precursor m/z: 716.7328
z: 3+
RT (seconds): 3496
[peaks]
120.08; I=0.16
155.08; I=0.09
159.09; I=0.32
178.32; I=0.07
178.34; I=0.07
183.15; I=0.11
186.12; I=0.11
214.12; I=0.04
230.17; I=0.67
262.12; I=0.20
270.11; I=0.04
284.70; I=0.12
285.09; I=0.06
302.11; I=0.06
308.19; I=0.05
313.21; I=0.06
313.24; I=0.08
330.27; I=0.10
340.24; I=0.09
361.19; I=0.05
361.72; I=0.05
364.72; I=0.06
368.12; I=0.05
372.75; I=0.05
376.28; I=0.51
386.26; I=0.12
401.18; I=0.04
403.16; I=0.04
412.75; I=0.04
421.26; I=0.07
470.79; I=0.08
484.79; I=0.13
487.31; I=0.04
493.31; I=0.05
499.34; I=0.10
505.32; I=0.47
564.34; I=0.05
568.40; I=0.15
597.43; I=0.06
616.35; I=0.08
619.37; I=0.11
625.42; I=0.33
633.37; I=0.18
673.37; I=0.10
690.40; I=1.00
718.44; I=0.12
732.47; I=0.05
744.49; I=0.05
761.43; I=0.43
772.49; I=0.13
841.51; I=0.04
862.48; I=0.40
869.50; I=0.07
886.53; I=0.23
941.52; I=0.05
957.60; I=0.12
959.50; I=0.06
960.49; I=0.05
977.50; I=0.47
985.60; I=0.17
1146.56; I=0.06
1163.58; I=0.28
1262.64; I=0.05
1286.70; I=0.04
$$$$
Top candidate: GPIK(+229.16)FNVWDTAGQEK(+229.16) 99%
Formula: C93[13C]8H156N22[15N]2O27 | Share of listed intensity explained: 84% | Cleavages seen: 12 of 14 | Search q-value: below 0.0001
Interpreted peaks: {"immonium F": 120.08, "b2": 155.08, "immonium W": 159.09, "NV-CO internal": 186.12, "NV internal": 214.12, "whole tag": 230.17, "FN internal": 262.12, "WD internal": 302.11, "y3-H2O 2+": 308.19, "b4 2+": 313.21, "FNV internal": 361.19, "y1": 376.28, "VWD internal": 401.18, "WDT internal": 403.16, "b7-NH3 2+": 484.79, "y2-H2O": 487.31, "b7 2+": 493.31, "y2": 505.32, "PIK(+229.16) internal": 568.40, "a4": 597.43, "y3-NH3": 616.35, "K(+229.16)FN internal": 619.37, "b4": 625.42, "y3": 633.37, "y4-NH3": 673.37, "y4": 690.40, "K(+229.16)FNV internal": 718.44, "a5": 744.49, "y5": 761.43, "b5": 772.49, "y6": 862.48, "b6-NH3": 869.50, "b6": 886.53, "a7": 957.60, "y7-H2O": 959.50, "y7-NH3": 960.49, "y7": 977.50, "b7": 985.60, "y8-NH3": 1146.56, "y8": 1163.58, "y9": 1262.64, "b9": 1286.70}

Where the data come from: This one is from Homo sapiens. Recorded for this sample: material: cultured cells. Digestion protease: trypsin. Instrument: Orbitrap Fusion Lumos, HCD.